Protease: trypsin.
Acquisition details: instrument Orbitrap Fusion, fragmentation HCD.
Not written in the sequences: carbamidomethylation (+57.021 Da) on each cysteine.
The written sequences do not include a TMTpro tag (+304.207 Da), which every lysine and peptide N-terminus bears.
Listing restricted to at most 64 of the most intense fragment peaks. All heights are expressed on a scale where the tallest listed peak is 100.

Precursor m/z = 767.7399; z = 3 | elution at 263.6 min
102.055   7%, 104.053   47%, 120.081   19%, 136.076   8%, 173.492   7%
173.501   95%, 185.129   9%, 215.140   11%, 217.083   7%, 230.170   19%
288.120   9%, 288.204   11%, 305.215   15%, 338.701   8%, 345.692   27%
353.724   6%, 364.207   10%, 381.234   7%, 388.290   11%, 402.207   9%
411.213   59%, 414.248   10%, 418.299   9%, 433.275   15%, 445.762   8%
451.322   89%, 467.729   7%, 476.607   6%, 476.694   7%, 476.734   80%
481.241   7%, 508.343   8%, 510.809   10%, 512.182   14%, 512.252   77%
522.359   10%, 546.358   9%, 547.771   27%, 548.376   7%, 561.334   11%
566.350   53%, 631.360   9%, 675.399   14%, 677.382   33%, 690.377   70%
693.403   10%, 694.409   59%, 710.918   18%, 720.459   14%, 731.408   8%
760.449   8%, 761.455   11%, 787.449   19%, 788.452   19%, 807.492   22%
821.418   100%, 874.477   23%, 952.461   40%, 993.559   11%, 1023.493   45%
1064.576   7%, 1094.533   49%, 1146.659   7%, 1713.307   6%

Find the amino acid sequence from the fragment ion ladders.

The precursor's neutral mass is 2300.198 Da, given m/z 767.7399 and charge 3+.

Reading from the C-terminal end, the y series starts at water plus a proton (19.018):
y1 451.322: +432.304 = K(+304.21)
y2 566.350: +115.028 = D
y3 694.409: +128.059 = Q
y4 807.492: +113.083 = L/I
y ion 993.559: +186.067 = maybe W, or A + D, or E + G; order not shown
Step from the final y ion to the whole peptide (MH+): 1307.65 = an unresolved gap

b ions, from the N-terminus, starting at a proton (1.007):
b1 433.275: +432.268 = Q with the terminal +304.21
b2 561.334: +128.059 = Q
b3 690.377: +129.043 = E
b4 821.418: +131.041 = M
b5 952.461: +131.043 = M
b6 1023.493: +71.032 = A
b7 1094.533: +71.040 = A

Given the precursor mass, the b ion at 1094.533 and the y ion at 993.559 break bonds that are 214.12 apart: maybe L/I + T; order not shown

Together the steps give QQEMMAA[214.12][186.067]LQDK, with each open stretch written as its mass. Leu and Ile weigh the same, so both are written L.

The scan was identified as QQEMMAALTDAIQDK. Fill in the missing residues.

The gap of 214.12 is LT, calculated 214.132.
The gap of 186.067 is DA, calculated 186.064.
Peptide mass: 2300.200 Da (calculated).

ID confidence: 99%
Annotation: 102.055 = Imm-E; 104.053 = Imm-M; 185.129 = internal AL; 215.140 = internal LT; 217.083 = internal TD; 288.120 = internal TDA; 305.215 = intact tag; 338.701 = y3-H2O 2+; 433.275 = b1; 451.322 = y1; 561.334 = b2; 566.350 = y2; 631.360 = y9-NH3 2+; 677.382 = y3-NH3; 690.377 = b3; 694.409 = y3; 807.492 = y4; 821.418 = b4; 952.461 = b5; 993.559 = y6; 1023.493 = b6; 1094.533 = b7